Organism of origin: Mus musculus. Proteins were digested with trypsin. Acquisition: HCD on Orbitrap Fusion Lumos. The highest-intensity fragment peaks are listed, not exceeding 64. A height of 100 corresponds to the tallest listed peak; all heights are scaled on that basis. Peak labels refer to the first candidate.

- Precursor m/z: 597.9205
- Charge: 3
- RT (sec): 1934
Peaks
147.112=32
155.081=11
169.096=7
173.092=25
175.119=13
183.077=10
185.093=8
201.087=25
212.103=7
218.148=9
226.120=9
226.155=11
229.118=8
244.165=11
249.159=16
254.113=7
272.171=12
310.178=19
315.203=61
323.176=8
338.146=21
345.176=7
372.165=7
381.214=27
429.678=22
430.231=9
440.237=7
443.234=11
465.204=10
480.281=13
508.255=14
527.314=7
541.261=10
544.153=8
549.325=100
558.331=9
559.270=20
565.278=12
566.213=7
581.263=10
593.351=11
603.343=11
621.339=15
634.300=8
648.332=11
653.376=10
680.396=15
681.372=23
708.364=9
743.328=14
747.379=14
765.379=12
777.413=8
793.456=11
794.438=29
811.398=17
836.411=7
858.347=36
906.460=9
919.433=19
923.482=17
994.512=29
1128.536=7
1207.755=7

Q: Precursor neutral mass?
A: 1790.740 Da [(m/z − 1.00728) × 3].

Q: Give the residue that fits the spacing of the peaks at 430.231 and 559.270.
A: Observed 129.039, residue mass 129.043, matched to glutamate (E).

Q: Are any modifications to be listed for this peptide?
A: Yes, record phosphorylation on S11.

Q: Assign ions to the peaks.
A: 147.112 y1 | 218.148 y2 | 315.203 y3 | 430.231 y4 | 559.270 y5 | 201.087 b2 | 338.146 b3 | 226.120 b4^2 | 508.255 b5 | 621.339 b6 | 708.364 b7 | 765.379 b8 | 836.411 b9 | 541.261 y5-18 | 743.328 y7-98 | 372.165 y7-98^2 | 858.347 y8-98 | 429.678 y8-98^2 | 465.204 y9-98^2 | 183.077 b2-18 | 747.379 b8-18 | 173.092 a2

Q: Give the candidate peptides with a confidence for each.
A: AEHLGLSGADS[+79.9663]DEDPAK, probability 0.99
Further peaks fit a co-eluting peptide: EAAENSLVAYK (2+, m/z 597.80): 310.178 y2 | 381.214 y3 | 480.281 y4 | 680.396 y6 | 794.438 y7 | 923.482 y8